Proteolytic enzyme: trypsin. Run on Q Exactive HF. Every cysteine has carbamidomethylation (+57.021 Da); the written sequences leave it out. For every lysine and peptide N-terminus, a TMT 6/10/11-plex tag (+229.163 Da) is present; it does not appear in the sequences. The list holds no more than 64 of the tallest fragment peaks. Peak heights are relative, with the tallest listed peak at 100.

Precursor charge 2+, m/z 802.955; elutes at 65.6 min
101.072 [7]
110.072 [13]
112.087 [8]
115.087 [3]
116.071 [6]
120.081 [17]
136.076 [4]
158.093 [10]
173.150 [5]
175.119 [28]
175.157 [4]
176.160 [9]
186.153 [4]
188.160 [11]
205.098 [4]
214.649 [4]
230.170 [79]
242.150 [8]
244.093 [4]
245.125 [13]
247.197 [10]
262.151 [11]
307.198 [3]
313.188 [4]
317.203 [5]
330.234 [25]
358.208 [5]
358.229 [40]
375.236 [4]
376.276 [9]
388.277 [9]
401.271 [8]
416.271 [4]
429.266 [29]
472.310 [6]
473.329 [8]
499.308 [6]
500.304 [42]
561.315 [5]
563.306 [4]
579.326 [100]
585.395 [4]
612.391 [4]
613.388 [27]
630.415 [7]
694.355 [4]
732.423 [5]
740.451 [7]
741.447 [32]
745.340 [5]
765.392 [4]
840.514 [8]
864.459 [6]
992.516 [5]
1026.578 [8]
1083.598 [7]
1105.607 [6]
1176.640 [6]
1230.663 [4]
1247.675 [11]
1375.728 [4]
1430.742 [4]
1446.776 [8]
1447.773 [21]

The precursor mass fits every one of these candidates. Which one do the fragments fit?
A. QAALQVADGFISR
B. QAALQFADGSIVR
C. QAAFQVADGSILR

Choice A (QAALQVADGFISR).

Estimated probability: 0.99
Assigned peaks:
Imm-Q: 101.072
Imm-R-NH3: 112.087
Imm-F: 120.081
y1-NH3: 158.093
y1: 175.119
internal-GF: 205.098
intact tag: 230.170
internal-LQ: 242.150
internal-ADG: 244.093
y2-NH3: 245.125
y2: 262.151
internal-ALQ: 313.188
a1: 330.234
y3-NH3: 358.208
b1: 358.229
y3: 375.236
a2: 401.271
b2: 429.266
a3: 472.310
b3: 500.304
y5-H2O: 561.315
y5: 579.326
a4: 585.395
b4: 613.388
y6: 694.355
b5: 741.447
y7: 765.392
b6: 840.514
y8: 864.459
y9: 992.516
b8: 1026.578
b9: 1083.598
y10: 1105.607
y11: 1176.640
b10: 1230.663
y12: 1247.675